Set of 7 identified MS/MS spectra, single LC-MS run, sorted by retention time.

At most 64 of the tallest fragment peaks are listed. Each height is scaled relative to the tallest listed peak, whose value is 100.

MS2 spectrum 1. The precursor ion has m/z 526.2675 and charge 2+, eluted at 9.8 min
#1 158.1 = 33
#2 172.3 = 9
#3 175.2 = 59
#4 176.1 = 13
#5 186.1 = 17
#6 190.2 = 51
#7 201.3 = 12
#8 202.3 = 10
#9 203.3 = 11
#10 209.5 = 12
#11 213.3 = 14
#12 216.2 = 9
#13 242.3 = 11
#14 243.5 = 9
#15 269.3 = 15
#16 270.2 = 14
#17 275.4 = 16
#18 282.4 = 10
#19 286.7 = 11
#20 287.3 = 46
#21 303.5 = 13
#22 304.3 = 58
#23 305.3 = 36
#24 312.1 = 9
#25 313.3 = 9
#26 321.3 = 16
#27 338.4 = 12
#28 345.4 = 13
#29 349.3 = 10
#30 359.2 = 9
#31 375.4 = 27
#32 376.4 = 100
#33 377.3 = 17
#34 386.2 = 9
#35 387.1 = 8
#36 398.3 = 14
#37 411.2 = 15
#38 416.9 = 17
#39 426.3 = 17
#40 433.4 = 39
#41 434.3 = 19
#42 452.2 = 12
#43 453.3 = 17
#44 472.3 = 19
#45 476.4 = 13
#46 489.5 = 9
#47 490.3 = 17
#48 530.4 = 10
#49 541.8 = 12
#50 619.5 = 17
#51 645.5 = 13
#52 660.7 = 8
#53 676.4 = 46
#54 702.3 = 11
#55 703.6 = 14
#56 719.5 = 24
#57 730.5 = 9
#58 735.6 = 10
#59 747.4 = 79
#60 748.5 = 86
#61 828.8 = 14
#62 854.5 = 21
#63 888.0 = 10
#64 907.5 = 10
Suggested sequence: [iTRAQ8plex]-AGADEER
Match confidence: 90%
Assigned peaks: 175.2 = y1, 304.3 = y2, 376.4 = b1, 377.3 = b1 M+1, 433.4 = y3 or b2, 476.4 = a3, 530.4 = y4-H2O, 619.5 = b4 or y5, 676.4 = y6, 730.5 = b5-H2O, 748.5 = b5

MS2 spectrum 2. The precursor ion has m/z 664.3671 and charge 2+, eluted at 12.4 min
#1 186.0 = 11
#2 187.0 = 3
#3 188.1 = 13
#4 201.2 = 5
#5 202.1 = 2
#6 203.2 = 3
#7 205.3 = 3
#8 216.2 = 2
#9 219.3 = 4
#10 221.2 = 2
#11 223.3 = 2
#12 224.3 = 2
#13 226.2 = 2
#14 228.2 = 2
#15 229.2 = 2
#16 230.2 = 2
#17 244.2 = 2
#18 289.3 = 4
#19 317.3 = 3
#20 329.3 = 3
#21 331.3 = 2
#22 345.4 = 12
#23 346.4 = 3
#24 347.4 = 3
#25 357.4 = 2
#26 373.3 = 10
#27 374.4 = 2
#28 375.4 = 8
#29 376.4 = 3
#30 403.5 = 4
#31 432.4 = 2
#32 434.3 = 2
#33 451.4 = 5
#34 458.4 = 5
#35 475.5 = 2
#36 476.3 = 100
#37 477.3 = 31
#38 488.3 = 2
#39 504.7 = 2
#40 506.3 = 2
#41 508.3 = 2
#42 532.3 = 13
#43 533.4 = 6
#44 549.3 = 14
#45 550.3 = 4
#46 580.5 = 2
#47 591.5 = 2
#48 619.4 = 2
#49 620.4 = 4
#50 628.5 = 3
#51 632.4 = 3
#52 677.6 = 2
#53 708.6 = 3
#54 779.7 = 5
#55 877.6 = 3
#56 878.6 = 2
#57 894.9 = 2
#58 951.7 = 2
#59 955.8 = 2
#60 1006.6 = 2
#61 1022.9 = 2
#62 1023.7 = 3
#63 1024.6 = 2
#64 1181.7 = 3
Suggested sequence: [iTRAQ8plex]-EDAGAEK[iTRAQ8plex]
Match confidence: 90%
Assigned peaks: 451.4 = y1, 532.3 = b2-NH3, 533.4 = b2-NH3 M+1, 549.3 = b2, 550.3 = b2 M+1, 580.5 = y2, 620.4 = b3, 708.6 = y4, 779.7 = y5

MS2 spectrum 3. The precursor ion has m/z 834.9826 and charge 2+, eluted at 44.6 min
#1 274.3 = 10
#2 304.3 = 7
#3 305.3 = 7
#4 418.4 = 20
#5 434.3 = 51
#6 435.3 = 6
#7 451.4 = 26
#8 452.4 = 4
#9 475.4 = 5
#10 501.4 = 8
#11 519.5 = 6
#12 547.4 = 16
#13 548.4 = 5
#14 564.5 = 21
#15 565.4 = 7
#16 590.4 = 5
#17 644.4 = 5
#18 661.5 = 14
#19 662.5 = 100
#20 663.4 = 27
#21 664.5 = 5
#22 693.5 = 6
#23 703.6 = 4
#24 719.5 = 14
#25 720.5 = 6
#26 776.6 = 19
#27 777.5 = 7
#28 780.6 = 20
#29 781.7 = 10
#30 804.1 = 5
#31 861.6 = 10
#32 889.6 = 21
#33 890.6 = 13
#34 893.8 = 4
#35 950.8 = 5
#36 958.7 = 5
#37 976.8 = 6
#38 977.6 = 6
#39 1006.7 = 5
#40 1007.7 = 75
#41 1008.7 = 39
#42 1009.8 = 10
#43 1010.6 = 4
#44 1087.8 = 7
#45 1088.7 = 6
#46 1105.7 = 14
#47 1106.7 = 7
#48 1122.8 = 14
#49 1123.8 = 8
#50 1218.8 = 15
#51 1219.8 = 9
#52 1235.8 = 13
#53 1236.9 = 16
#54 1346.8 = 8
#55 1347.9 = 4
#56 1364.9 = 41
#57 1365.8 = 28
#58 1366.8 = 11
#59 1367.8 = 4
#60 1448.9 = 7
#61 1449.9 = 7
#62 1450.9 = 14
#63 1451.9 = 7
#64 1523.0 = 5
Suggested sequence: [iTRAQ8plex]-ELDGGISELK[iTRAQ8plex]
Match confidence: 99%
Assigned peaks: 434.3 = b1, 435.3 = b1 M+1, 451.4 = y1, 452.4 = y1 M+1, 519.5 = a2, 547.4 = b2, 548.4 = b2 M+1, 564.5 = y2, 565.4 = y2 M+1, 644.4 = b3-H2O, 662.5 = b3, 663.4 = b3 M+1, 693.5 = y3, 719.5 = b4, 720.5 = b4 M+1, 776.6 = b5, 777.5 = b5 M+1, 780.6 = y4, 781.7 = y4 M+1, 861.6 = a6, 889.6 = b6, 890.6 = b6 M+1, 893.8 = y5, 950.8 = y6, 958.7 = b7-H2O, 976.8 = b7, 1007.7 = y7, 1008.7 = y7 M+1, 1087.8 = b8-H2O, 1105.7 = b8, 1106.7 = b8 M+1, 1122.8 = y8, 1123.8 = y8 M+1, 1218.8 = b9, 1219.8 = b9 M+1, 1235.8 = y9

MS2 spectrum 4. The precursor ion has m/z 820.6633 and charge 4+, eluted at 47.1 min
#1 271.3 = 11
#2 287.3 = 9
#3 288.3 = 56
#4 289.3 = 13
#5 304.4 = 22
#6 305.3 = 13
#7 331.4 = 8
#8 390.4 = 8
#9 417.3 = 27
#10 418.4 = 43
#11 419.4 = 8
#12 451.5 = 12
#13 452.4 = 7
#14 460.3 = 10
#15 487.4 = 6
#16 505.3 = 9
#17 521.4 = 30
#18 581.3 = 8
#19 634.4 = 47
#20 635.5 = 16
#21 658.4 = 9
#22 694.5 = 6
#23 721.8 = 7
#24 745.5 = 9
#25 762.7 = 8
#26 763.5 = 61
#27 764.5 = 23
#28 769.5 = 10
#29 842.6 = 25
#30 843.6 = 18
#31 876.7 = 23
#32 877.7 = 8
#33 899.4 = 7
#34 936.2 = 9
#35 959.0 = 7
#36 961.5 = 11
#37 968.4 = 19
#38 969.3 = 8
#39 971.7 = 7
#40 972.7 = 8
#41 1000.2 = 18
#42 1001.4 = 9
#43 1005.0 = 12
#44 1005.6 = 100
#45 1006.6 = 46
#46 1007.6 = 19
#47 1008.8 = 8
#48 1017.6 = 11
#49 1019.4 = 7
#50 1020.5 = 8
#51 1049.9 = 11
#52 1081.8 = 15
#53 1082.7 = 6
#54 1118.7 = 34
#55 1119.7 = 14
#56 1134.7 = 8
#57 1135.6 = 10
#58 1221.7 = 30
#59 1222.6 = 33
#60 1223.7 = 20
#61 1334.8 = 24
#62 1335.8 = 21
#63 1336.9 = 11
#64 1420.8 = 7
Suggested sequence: [iTRAQ8plex]-TDIELEIYGM[Oxidation]EGIPEK[iTRAQ8plex]DM[Oxidation]DERR
Match confidence: 99%
Assigned peaks: 288.3 = y4²⁺, 331.4 = y2, 460.3 = y3, 521.4 = b2, 634.4 = b3, 635.5 = b3 M+1, 721.8 = y15³⁺, 745.5 = b4-H2O, 763.5 = b4, 764.5 = b4 M+1, 876.7 = b5, 877.7 = b5 M+1, 959.0 = y21³⁺, 971.7 = y13²⁺, 1000.2 = y14²⁺, 1005.6 = b6, 1006.6 = b6 M+1, 1081.8 = y15²⁺, 1118.7 = b7, 1119.7 = b7 M+1, 1222.6 = b16²⁺

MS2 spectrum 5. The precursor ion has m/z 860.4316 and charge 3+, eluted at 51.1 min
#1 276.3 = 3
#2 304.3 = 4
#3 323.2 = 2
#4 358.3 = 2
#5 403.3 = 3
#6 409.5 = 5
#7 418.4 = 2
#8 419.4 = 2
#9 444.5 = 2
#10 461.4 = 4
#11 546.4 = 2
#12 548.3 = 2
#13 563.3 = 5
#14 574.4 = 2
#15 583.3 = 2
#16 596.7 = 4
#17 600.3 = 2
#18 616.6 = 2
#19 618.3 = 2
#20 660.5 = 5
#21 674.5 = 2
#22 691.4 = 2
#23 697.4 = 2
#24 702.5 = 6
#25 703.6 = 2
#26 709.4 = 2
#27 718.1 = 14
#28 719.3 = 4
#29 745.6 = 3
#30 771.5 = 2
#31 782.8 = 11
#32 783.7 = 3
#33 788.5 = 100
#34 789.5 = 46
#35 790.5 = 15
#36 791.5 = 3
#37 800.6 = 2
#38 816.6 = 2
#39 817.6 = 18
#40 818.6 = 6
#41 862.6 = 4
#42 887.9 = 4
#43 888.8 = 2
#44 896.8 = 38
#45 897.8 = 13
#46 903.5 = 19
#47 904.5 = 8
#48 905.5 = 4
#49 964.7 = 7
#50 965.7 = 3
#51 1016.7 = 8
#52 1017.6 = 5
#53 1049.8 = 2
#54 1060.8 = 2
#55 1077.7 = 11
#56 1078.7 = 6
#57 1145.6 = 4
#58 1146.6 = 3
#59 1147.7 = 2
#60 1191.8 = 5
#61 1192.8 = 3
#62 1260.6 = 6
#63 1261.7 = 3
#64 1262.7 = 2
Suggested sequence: [iTRAQ8plex]-RIQDFLNQDELDPQC[Carbamidomethyl]VER
Match confidence: 99%
Assigned peaks: 304.3 = y2, 403.3 = y3, 409.5 = b4²⁺, 461.4 = b1, 563.3 = y4, 660.5 = b8²⁺, 691.4 = y5, 702.5 = b3, 703.6 = b3 M+1, 718.1 = b9²⁺, 771.5 = y6-NH3, 782.8 = b10²⁺, 788.5 = y6, 789.5 = y6 M+1, 817.6 = b4, 818.6 = b4 M+1, 896.8 = b12²⁺, 903.5 = y7, 904.5 = y7 M+1, 964.7 = b5, 965.7 = b5 M+1, 1016.7 = y8, 1017.6 = y8 M+1, 1077.7 = b6, 1078.7 = b6 M+1, 1145.6 = y9, 1146.6 = y9 M+1, 1191.8 = b7, 1192.8 = b7 M+1, 1260.6 = y10, 1261.7 = y10 M+1

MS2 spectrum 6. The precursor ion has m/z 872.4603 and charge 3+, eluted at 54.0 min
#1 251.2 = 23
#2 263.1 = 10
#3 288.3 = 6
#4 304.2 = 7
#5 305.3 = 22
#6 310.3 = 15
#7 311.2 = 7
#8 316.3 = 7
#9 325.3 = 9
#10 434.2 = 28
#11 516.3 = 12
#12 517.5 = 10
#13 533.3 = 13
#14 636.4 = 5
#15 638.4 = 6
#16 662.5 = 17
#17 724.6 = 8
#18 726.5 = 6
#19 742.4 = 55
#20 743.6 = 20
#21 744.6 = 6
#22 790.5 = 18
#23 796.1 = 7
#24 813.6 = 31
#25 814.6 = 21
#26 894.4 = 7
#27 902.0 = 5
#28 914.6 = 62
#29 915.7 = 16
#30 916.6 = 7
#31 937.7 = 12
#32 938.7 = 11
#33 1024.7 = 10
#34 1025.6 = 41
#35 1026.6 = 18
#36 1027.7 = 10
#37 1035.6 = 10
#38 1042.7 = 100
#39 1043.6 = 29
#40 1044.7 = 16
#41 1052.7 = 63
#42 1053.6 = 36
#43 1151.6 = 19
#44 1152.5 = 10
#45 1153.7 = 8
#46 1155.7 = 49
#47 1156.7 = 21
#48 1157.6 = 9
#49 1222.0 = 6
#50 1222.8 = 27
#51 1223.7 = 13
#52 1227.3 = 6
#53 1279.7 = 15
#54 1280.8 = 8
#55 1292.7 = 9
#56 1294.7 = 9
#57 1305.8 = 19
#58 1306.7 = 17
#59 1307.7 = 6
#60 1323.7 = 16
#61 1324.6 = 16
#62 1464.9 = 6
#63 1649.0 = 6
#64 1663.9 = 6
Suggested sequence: [iTRAQ8plex]-EVEQFDVATHLQTAPELLDR
Match confidence: 99%
Assigned peaks: 434.2 = b1, 516.3 = y4, 533.3 = b2, 662.5 = b3, 742.4 = y6, 743.6 = y6 M+1, 790.5 = b4, 813.6 = y7, 814.6 = y7 M+1, 902.0 = b13²⁺, 914.6 = y8, 915.7 = y8 M+1, 937.7 = b5 or b14²⁺, 1024.7 = y9-H2O or a6, 1025.6 = y9-NH3, 1026.6 = y9-NH3 M+1, 1035.6 = b6-NH3, 1042.7 = y9, 1043.6 = y9 M+1, 1052.7 = b6, 1053.6 = b6 M+1, 1151.6 = b7, 1152.5 = b7 M+1, 1155.7 = y10, 1156.7 = y10 M+1, 1222.8 = b8, 1223.7 = b8 M+1, 1292.7 = y11, 1305.8 = b9-H2O, 1323.7 = b9, 1324.6 = b9 M+1, 1464.9 = y13

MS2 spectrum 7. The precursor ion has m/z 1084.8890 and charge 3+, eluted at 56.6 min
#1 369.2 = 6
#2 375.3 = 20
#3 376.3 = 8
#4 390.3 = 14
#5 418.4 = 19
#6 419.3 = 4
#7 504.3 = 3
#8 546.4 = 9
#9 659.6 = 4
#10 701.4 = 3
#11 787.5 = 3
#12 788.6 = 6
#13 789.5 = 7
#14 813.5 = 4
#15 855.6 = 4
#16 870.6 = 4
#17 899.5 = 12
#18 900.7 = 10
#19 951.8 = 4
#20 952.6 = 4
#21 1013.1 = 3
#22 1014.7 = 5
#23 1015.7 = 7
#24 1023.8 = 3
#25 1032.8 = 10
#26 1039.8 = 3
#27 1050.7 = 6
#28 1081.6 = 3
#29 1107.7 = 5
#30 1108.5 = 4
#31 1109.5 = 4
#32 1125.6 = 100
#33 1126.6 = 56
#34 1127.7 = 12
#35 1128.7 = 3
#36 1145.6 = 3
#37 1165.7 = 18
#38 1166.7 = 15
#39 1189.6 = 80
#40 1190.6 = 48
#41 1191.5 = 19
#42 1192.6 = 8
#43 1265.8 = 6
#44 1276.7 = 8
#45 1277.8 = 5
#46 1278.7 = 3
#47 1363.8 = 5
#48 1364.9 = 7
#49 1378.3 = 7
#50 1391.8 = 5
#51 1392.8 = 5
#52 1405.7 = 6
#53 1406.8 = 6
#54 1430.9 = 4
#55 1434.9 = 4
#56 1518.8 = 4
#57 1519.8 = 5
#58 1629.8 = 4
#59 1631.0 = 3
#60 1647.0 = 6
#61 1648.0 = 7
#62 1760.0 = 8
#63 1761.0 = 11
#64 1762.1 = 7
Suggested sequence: [iTRAQ8plex]-LQLEYVDVVFANRPDPNTPM[Oxidation]EETVR
Match confidence: 99%
Assigned peaks: 375.3 = y3, 390.3 = a1, 418.4 = b1, 419.3 = b1 M+1, 504.3 = y4, 546.4 = b2, 701.4 = y12²⁺, 788.6 = b4, 1032.8 = b15²⁺, 1050.7 = b6, 1165.7 = b7, 1166.7 = b7 M+1, 1189.6 = y10, 1190.6 = y10 M+1, 1363.8 = b9

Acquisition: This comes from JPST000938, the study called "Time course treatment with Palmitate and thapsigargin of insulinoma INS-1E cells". Origin (species): Rattus rattus. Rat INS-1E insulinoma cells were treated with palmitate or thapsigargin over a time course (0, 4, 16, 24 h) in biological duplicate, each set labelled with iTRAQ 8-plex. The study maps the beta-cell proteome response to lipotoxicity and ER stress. Experimental condition: material: INS-1E insulinoma cells; strain: INS-1E. For digestion, trypsin was used. Run on LTQ Orbitrap Velos, fragmented with CID. Low-resolution MS/MS; allow 0.5 m/z on fragment masses.